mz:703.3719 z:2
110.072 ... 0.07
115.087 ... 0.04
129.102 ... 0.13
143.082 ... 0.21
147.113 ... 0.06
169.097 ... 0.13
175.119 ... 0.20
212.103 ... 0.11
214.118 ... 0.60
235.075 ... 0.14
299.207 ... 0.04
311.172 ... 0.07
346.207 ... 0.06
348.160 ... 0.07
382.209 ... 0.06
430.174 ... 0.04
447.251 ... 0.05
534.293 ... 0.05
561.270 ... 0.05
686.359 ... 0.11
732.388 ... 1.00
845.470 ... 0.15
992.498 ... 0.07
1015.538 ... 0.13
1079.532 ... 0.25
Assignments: {"y1 +K": 147.11, "y4 +GAA": 346.21, "y5 +T": 447.25, "y6 +S": 534.29, "y8 +PT": 732.39, "y9 +I": 845.47, "y10 +M[+15.9949]": 992.50, "y11 +S": 1079.53, "b2 +AA": 143.08, "b3 +A": 214.12, "b6 +LSM[+15.9949]": 561.27, "y1-H2O": 129.10, "y11-CH4SO": 1015.54, "a2": 115.09, "int(SM[+15.9949])": 235.08, "int(LSM[+15.9949])": 348.16}
Sequence: AAALSM[+15.9949]IPTSTGAAK
Probability: 99%
Explained intensity: 79%
Source protein: Glyceraldehyde 3-phosphate dehydrogenase (CCNA_03358, A0A0H3CEP3)
Protein's organism: Caulobacter vibrioides
Observed mass: 1404.729 Da
Stretches of unproven order: P8-T9, G12-A14

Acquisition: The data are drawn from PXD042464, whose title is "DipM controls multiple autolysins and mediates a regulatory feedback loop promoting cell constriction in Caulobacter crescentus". The sample under study is from Caulobacter vibrioides. Recorded for this sample: strain: NA1000 derivative; material: cells; extract: anti-FLAG co-immunoprecipitation after formaldehyde crosslinking. Enzymatic digestion was performed using trypsin. Instrument: Q Exactive Plus, HCD.